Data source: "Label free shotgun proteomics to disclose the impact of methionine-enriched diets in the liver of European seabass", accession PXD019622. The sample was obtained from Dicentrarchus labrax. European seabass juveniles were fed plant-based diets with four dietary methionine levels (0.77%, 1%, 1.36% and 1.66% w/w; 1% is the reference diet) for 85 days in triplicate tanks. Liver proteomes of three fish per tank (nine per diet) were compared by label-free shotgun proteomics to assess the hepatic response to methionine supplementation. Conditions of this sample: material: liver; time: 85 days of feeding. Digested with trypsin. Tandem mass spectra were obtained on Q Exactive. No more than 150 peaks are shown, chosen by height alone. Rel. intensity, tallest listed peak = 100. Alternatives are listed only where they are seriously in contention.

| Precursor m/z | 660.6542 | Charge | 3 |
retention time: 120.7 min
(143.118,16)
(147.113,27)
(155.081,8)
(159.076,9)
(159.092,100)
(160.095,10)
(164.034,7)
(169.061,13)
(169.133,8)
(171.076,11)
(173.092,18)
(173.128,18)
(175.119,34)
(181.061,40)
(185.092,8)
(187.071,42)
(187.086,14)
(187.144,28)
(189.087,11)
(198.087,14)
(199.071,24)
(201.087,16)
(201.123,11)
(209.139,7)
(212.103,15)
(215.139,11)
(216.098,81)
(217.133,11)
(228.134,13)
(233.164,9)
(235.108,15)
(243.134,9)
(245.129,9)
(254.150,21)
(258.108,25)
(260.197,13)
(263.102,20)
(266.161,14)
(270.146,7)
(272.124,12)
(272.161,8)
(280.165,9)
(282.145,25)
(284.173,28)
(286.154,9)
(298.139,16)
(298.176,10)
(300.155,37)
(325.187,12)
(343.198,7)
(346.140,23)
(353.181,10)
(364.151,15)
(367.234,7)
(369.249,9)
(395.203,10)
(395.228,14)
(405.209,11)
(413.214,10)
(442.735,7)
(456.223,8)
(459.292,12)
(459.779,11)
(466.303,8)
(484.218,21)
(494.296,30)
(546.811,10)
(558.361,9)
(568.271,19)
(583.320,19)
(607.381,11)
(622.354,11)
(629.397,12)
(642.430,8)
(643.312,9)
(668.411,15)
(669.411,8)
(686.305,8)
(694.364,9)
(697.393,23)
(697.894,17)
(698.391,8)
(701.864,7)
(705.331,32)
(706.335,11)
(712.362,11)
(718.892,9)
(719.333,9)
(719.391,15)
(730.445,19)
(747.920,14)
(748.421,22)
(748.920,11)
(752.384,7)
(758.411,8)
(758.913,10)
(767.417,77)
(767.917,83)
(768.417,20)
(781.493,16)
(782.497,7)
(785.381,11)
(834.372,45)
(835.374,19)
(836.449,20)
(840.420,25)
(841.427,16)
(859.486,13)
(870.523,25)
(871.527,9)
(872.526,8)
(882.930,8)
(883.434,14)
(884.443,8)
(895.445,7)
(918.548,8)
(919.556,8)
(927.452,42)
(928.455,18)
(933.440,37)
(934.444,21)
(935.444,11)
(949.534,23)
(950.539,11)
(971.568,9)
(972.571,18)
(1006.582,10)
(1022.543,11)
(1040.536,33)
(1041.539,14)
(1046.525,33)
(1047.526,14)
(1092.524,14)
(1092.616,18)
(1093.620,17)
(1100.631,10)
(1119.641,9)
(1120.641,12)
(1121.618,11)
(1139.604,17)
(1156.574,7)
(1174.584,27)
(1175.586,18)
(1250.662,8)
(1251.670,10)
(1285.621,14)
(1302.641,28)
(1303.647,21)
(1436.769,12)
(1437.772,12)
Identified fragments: 175.119 (y1), 198.087 (b2-H2O), 199.071 (b2-NH3), 216.098 (b2), 346.140 (b3-NH3), 364.151 (int. FDT), 405.209 (y3), 568.271 (y4), 643.312 (y10-NH3²⁺), 705.331 (y5), 706.335 (y5+i), 834.372 (y6), 835.374 (y6+i), 882.930 (y14²⁺), 883.434 (y14²⁺+i), 933.440 (y7), 934.444 (y7+i), 935.444 (y7+2i), 1046.525 (y8), 1047.526 (y8+i), 1156.574 (y9-H2O), 1174.584 (y9), 1175.586 (y9+i), 1285.621 (y10-NH3), 1302.641 (y10), 1303.647 (y10+i)
Possible identities: {"SQFDTVQQLVEHYTER": "99%"}
Modifications: none
Chemical formula: C86H130N24O30
Calculated mass: 1978.9385 Da
Precursor error: +1.2 ppm
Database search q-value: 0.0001
Protein match: Tyrosine-protein kinase (yrk, A0A8P4FXL2)
Species: Dicentrarchus labrax
Precursor neutral mass: 1978.941 Da